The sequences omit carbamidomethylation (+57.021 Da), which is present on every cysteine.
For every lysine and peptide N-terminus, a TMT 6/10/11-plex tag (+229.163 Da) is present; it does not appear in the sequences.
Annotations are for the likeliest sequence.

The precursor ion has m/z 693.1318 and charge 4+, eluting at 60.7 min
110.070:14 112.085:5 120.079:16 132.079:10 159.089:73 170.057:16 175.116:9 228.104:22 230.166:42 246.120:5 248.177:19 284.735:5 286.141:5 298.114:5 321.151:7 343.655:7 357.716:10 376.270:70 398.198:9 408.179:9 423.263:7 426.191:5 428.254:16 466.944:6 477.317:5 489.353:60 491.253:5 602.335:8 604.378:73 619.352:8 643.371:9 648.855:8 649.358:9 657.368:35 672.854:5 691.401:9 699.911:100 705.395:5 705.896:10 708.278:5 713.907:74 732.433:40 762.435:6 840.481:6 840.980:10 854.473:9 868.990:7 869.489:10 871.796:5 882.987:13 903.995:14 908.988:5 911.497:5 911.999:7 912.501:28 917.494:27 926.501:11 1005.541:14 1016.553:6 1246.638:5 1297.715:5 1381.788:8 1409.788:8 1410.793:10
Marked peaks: 376.270 y1, 489.353 y2, 604.378 y3, 732.433 y4, 1005.541 y6, 1246.638 y9, 602.335 b3, 657.368 b10++, 713.907 b11++, 762.435 b12++, 854.473 b14++, 882.987 b15++, 926.501 b16++, 357.716 y4-H2O++, 648.855 b10-NH3++, 1409.788 b11-NH3, 705.395 b11-NH3++, 917.494 b16-H2O++, 426.191 internal-PPSGS, 112.085 immonium R-NH3, 159.089 immonium W, 230.166 whole tag, 649.358 b10-NH3++ iso1, 1410.793 b11-NH3 iso1
Hits:
  RSENRVVVSGLPPSGSWQDLK (confidence 99%)
Theoretical neutral mass: 2768.5339 Da
Precursor mass error: -12.9 ppm
Intensity explained: 57%
Backbone bonds with an ion: 11 of 20
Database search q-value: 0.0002
Organism: Mus musculus
Residues the ladder does not order: R1-E3, N4-G10, P13-S14

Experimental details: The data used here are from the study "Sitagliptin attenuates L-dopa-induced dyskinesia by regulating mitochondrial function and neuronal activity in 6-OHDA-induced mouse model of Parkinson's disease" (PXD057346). Species sampled: Mus musculus. Experimental condition: run type: fraction series; material: striatum; mixed conditions: vehicle + L-dopa and sitagliptin + L-dopa; fraction: fraction 09. The protease used was trypsin. The measurements used Orbitrap Exploris 240 as the mass spectrometer and HCD for fragmentation.